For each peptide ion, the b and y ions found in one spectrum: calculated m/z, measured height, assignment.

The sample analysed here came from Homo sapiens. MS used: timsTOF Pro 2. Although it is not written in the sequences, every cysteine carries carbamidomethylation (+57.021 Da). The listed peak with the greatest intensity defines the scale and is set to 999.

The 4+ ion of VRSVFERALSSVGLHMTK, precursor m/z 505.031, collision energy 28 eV
```
{315.18, 854} "y5^2"
{379.20, 404} "y3"
{393.22, 870} "y7^2"
{473.27, 543} "b8^2"
{516.26, 414} "y4"
{529.81, 999} "b9^2"
{573.32, 740} "b10^2"
{589.35, 326} "b5"
{616.84, 569} "b11^2"
{629.34, 921} "y5"
{666.38, 761} "b12^2"
{686.37, 518} "y6"
{694.89, 409} "b13^2"
{751.43, 549} "b14^2"
```

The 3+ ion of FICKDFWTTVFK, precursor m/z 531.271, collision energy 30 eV
```
{294.18, 823} "y2"
{494.30, 808} "y4"
{595.34, 420} "y5"
{666.33, 999} "y10^2"
{722.87, 869} "y11^2"
{781.42, 69} "y6"
{811.38, 557} "b6"
{1043.52, 76} "y8"
{1171.61, 183} "y9"
```

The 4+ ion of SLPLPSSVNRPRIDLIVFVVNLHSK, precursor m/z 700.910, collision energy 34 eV
```
{234.14, 944} "y2"
{298.18, 351} "b3"
{371.20, 448} "y3"
{398.74, 661} "y7^2"
{484.29, 420} "y4"
{598.33, 717} "y5"
{697.40, 944} "y6"
{766.93, 317} "b14^2"
{796.47, 627} "y7"
{823.47, 572} "b15^2"
{880.01, 999} "b16^2"
{929.55, 551} "b17^2"
{943.54, 544} "y8"
{953.57, 413} "y16^2"
{1003.08, 393} "b18^2"
{1010.59, 407} "y17^2"
{1052.62, 510} "b19^2"
{1060.13, 586} "y18^2"
{1102.15, 517} "b20^2"
{1195.69, 785} "y21^2"
{1496.88, 558} "y13"
```

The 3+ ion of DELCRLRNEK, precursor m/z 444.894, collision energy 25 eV
```
{245.08, 447} "b2"
{408.25, 315} "y6^2"
{472.24, 366} "b7^2"
{488.26, 345} "y7^2"
{544.80, 999} "y8^2"
{546.30, 257} "y4"
{593.79, 494} "b9^2"
{609.32, 474} "y9^2"
{659.38, 176} "y5"
{674.29, 257} "b5"
{787.38, 213} "b6"
```

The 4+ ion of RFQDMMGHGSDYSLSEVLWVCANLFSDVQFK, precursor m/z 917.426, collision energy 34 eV
```
{422.24, 461} "y3"
{521.31, 485} "y4"
{636.34, 461} "y5"
{664.82, 451} "y11^2"
{714.35, 269} "y12^2"
{723.37, 586} "y6"
{807.39, 476} "y13^2"
{813.35, 476} "b14^2"
{856.86, 500} "b15^2"
{870.44, 298} "y7"
{921.38, 749} "b16^2"
{970.92, 442} "b17^2"
{983.52, 840} "y8"
{1027.46, 999} "b18^2"
{1097.56, 586} "y9"
{1120.50, 471} "b19^2"
{1168.60, 336} "y10"
{1170.03, 615} "b20^2"
{1328.63, 240} "y11"
{1427.70, 245} "y12"
{1429.68, 293} "y25^2"
{1516.18, 274} "b26^2"
```